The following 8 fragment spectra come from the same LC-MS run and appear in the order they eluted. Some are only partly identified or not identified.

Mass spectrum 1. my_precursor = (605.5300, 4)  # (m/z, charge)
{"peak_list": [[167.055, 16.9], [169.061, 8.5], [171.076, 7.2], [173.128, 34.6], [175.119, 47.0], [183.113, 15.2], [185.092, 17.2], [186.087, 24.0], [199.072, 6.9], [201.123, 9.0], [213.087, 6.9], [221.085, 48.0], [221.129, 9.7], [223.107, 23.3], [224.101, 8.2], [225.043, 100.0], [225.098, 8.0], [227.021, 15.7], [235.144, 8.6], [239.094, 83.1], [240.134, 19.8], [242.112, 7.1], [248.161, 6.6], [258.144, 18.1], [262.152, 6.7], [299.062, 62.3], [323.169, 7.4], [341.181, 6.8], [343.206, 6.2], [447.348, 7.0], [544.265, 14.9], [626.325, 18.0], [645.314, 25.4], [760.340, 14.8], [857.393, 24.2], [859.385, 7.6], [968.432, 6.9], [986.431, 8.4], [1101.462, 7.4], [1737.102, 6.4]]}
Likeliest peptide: VGTTVGQVC(cam)ATDKDEPDTMHTR as its M+1 isotope, 85%
Matched intensity: 25%
Taxon: Homo sapiens
Neutral mass: 2418.091 Da (M+1 peak)
Marked peaks: 175.119 y1 | 240.134 b3-18 | 258.144 b3 | 341.181 b4-18 | 544.265 y4 | 645.314 y5 | 760.340 y6 | 857.393 y7 | 968.432 y8-18 | 986.431 y8 | 1101.462 y9

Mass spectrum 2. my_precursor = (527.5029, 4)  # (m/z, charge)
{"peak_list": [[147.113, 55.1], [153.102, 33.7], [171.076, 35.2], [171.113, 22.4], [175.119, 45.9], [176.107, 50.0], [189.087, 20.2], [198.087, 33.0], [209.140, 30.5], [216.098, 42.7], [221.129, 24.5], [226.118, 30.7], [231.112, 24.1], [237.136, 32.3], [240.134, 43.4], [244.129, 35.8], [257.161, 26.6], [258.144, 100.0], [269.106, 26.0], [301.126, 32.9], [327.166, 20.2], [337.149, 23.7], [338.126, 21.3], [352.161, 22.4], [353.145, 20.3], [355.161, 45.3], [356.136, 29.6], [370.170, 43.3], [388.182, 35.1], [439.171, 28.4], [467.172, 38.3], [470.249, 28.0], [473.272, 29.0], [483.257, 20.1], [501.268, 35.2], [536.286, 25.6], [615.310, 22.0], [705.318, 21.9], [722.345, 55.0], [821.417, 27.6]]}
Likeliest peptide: KDGSINTSQSMHVGEFNQK, 90%
Precursor mass error: +1.2 ppm
Matched intensity: 42%
Taxon: Homo sapiens
Neutral mass: 2105.982 Da
Marked peaks: 147.113 y1 | 226.118 b2-18 | 244.129 b2 | 257.161 y2-18 | 258.144 y2-17 | 370.170 b4-18 | 388.182 b4 | 473.272 a5 | 483.257 b5-18 | 501.268 b5 | 536.286 y4 | 615.310 b6 | 705.318 y6-17 | 722.345 y6 | 821.417 y7

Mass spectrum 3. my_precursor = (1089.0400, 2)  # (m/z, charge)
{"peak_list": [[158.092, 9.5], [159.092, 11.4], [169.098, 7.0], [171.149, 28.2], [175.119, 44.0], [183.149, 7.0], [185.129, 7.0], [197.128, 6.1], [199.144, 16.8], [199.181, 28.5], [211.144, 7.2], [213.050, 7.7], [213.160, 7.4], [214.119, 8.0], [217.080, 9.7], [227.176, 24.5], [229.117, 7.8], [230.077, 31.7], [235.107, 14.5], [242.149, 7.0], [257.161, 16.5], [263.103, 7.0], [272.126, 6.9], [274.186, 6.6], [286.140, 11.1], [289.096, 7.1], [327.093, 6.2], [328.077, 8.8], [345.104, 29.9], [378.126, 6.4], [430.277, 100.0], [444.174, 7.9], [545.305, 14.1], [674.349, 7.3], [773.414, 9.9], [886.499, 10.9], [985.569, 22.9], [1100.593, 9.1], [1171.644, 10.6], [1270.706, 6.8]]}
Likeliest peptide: VVNDDFSEVADVLVEDGVVR as its M+1 isotope, 80%; VVN(deam)DDFSEVADVLVEDGVVR, 10%
The 1 Da shift has two readings: isotope or deamidation.
Taxon: Homo sapiens
Neutral mass: 2176.065 Da (M+1 peak)
Marked peaks (top candidate): 158.092 y1-17 | 171.149 a2 | 175.119 y1 | 199.144 b2 | 213.160 internal-VL | 214.119 internal-VN | 217.080 internal-SE | 229.117 internal-EV | 230.077 internal-ND | 235.107 internal-FS | 257.161 y2-17 | 263.103 internal-DF | 272.126 internal-DGV | 274.186 y2 | 286.140 internal-VAD | 345.104 internal-NDD | 430.277 y4 | 444.174 internal-VNDD | 545.305 y5 | 674.349 y6 | 773.414 y7 | 886.499 y8 | 985.569 y9 | 1100.593 y10 | 1171.644 y11 | 1270.706 y12

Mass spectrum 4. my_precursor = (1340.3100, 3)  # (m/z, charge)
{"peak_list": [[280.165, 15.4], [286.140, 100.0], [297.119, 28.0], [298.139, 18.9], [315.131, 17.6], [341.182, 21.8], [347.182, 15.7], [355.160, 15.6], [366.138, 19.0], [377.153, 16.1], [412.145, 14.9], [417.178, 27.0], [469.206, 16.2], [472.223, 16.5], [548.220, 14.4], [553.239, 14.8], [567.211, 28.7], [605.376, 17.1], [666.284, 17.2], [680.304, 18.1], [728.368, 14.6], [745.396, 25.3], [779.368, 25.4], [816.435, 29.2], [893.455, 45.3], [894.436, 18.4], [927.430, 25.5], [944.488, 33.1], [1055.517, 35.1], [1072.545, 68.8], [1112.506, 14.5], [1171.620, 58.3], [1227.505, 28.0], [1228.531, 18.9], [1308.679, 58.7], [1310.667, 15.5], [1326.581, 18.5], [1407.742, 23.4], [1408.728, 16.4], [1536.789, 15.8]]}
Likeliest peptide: DLGMMIHEQGDVIDSIEANVENAEVHVQQANQQLSR as its M+1 isotope, 85%
Matched intensity: 57%
Taxon: Homo sapiens
Neutral mass: 4017.908 Da (M+1 peak)
Marked peaks: 286.140 b3 | 297.119 internal-EQG-18 | 315.131 internal-EQG | 417.178 b4 | 548.220 b5 | 728.368 y6-17 | 745.396 y6 | 816.435 y7 | 944.488 y8 | 1055.517 y9-17 | 1072.545 y9 | 1171.620 y10 | 1227.505 b11 | 1308.679 y11 | 1326.581 b12 | 1407.742 y12 | 1536.789 y13

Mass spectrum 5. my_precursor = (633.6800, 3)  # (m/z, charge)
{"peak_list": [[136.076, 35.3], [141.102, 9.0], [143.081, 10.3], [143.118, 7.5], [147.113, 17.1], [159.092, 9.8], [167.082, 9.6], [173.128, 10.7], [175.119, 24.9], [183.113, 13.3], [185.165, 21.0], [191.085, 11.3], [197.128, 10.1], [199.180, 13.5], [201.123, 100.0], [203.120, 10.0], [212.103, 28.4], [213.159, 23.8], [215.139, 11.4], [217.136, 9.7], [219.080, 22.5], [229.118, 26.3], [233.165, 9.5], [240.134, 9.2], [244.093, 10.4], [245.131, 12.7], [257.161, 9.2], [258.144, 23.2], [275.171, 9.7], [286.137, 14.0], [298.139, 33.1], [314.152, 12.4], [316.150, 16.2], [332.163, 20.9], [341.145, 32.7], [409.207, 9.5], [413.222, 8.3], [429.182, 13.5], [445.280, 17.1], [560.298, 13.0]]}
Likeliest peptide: DLSMIVLLPNEIDGLQK as its M+1 isotope, 75%; DLSMIVLLPN(deam)EIDGLQK, 10%
The 1 Da shift has two readings: isotope or deamidation.
Neutral mass: 1898.018 Da (M+1 peak)
Marked peaks (top candidate): 147.113 y1 | 201.123 a2 | 229.118 b2 | 257.161 y2-18 | 258.144 y2-17 | 275.171 y2 | 298.139 b3-18 | 314.152 internal-LSM-18 | 316.150 b3 | 332.163 internal-LSM | 341.145 internal-PNE | 429.182 b4-18 | 445.280 y4 | 560.298 y5

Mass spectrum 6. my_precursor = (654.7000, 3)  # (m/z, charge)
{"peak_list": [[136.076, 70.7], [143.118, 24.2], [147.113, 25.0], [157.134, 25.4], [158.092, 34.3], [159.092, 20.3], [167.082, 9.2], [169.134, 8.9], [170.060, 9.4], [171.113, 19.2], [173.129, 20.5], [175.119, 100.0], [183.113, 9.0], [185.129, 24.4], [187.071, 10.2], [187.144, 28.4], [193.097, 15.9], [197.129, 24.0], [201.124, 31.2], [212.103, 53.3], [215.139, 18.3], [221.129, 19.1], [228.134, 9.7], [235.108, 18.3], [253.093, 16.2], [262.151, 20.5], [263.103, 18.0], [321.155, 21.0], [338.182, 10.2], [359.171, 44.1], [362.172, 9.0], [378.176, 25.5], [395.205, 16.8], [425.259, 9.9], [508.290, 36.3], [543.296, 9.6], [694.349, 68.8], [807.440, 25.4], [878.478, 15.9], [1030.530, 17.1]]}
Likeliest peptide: SGLPNFLAVALALGELGYR as its M+1 isotope, 90%
Matched intensity: 64%
Taxon: Homo sapiens
Neutral mass: 1961.078 Da (M+1 peak)
Marked peaks: 136.076 imm(Y) | 143.118 internal-GL-28 | 157.134 internal-LA-28 | 158.092 y1-17 | 171.113 internal-GL | 175.119 y1 | 185.129 internal-LA | 187.071 internal-GE | 212.103 internal-PN | 321.155 y2-17 | 338.182 y2 | 359.171 internal-PNF | 378.176 y3-17 | 395.205 y3 | 508.290 y4 | 543.296 internal-PNFLA | 694.349 y6 | 807.440 y7 | 878.478 y8

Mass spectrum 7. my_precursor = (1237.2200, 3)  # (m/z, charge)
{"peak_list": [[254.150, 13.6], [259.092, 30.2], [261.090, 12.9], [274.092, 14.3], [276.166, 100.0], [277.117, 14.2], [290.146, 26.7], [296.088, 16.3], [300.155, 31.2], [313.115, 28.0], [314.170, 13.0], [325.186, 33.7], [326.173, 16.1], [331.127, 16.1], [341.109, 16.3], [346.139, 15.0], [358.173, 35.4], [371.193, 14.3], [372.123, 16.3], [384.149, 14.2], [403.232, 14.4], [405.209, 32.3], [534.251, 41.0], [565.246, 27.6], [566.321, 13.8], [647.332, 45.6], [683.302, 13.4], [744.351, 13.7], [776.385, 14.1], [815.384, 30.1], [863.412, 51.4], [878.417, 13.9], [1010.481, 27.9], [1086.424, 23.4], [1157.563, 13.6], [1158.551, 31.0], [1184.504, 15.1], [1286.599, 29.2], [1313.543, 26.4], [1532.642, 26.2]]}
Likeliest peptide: QLTQDDDTDAVEIAIDNTAFMDEFFSEIEETR as its M+1 isotope, 85%
Matched intensity: 65%
Taxon: Homo sapiens
Neutral mass: 3708.638 Da (M+1 peak)
Marked peaks: 259.092 internal-EE | 276.166 y2 | 277.117 internal-EF | 300.155 internal-AVE | 313.115 internal-DNT-18 | 314.170 internal-EIA | 325.186 b3-18 | 326.173 b3-17 | 331.127 internal-DNT | 405.209 y3 | 534.251 y4 | 647.332 y5 | 683.302 b6-18 | 776.385 y6 | 863.412 y7 | 1010.481 y8 | 1086.424 b10-17 | 1157.563 y9 | 1184.504 b11-18 | 1286.599 y10 | 1313.543 b12-18 | 1532.642 y12

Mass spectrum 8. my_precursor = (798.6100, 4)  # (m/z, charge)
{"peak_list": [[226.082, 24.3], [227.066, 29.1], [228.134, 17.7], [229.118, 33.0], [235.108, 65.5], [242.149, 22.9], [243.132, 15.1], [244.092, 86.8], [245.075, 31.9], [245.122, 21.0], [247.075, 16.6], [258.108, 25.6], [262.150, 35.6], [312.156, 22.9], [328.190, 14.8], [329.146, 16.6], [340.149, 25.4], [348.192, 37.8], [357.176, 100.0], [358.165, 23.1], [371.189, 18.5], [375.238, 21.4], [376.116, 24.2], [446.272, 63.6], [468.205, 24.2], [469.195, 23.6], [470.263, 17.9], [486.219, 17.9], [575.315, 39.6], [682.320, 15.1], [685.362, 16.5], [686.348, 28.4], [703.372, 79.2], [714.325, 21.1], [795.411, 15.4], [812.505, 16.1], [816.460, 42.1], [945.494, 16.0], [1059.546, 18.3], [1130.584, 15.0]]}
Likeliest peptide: IDQIEDLQDQLEDMMEDANEIQEALSR, 99%
Precursor mass error: -5.4 ppm
Matched intensity: 75%
Taxon: Homo sapiens
Neutral mass: 3190.411 Da
Marked peaks: 227.066 internal-ED-18 | 229.118 b2 | 242.149 internal-QI | 243.132 internal-IE | 244.092 internal-DQ | 245.075 internal-ED | 245.122 y2-17 | 247.075 internal-DM | 258.108 internal-QE | 262.150 y2 | 329.146 internal-QEA | 340.149 b3-17 | 357.176 b3 | 371.189 internal-QIE | 375.238 y3 | 376.116 internal-EDM | 446.272 y4 | 470.263 b4 | 486.219 internal-DQIE | 575.315 y5 | 685.362 y6-18 | 686.348 y6-17 | 703.372 y6 | 714.325 b6 | 816.460 y7 | 945.494 y8 | 1059.546 y9 | 1130.584 y10

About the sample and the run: Sample organism: Homo sapiens. Sample details: material: urinary exosomes. The digestion used trypsin. MS/MS fragmentation: HCD.